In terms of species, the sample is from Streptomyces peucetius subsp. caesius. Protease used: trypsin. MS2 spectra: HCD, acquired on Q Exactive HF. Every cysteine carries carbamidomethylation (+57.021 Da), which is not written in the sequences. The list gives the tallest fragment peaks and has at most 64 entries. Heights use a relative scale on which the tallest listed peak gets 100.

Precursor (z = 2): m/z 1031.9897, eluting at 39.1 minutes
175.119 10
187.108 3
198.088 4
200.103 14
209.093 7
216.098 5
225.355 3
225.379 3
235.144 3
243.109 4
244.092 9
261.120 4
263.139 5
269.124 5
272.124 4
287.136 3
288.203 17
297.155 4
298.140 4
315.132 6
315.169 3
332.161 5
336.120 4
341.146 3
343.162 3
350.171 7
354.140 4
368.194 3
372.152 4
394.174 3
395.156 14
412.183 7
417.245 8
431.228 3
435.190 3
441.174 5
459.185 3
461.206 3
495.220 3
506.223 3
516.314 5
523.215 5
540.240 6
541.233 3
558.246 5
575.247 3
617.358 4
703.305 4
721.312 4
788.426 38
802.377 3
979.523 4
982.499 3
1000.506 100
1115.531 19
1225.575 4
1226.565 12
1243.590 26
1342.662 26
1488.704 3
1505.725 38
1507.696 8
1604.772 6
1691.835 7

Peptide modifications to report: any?
Modifications to report: none.

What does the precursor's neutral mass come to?
2061.965 Da, from (m/z − 1.00728) × 2.

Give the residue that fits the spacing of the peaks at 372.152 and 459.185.
Gap: 87.033 | Match: serine (S) | Residue mass: 87.032

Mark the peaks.
* 175.119 = y1 +R
* 288.203 = y2 +L
* 417.245 = y3 +E
* 516.314 = y4 +V
* 617.358 = y5 +T
* 788.426 = y7 +GN
* 1000.506 = y9 +PD
* 1115.531 = y10 +D
* 1243.590 = y11 +Q
* 1342.662 = y12 +V
* 1505.725 = y13 +Y
* 1691.835 = y15 +SV
* 244.092 = b3 +GDA
* 372.152 = b4 +Q
* 459.185 = b5 +S
* 558.246 = b6 +V
* 721.312 = b7 +Y
* 982.499 = y9-H2O
* 1225.575 = y11-H2O
* 1226.565 = y11-NH3
* 1488.704 = y13-NH3
* 354.140 = b4-H2O
* 441.174 = b5-H2O
* 540.240 = b6-H2O
* 703.305 = b7-H2O
* 802.377 = b8-H2O
* 216.098 = a3
* 187.108 = internal-SV
* 200.103 = internal-AQ
* 235.144 = internal-VY-CO
* 263.139 = internal-VY
* 269.124 = internal-AQS-H2O
* 287.136 = internal-AQS
* 297.155 = internal-QSV-H2O
* 315.132 = internal-DAQ
* 315.169 = internal-QSV
* 332.161 = internal-SVY-H2O
* 341.146 = internal-QDP
* 343.162 = internal-VQD
* 350.171 = internal-SVY
* 506.223 = internal-YVQD

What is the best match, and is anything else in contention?
GDAQSVYVQDPDGNTVELR (very high)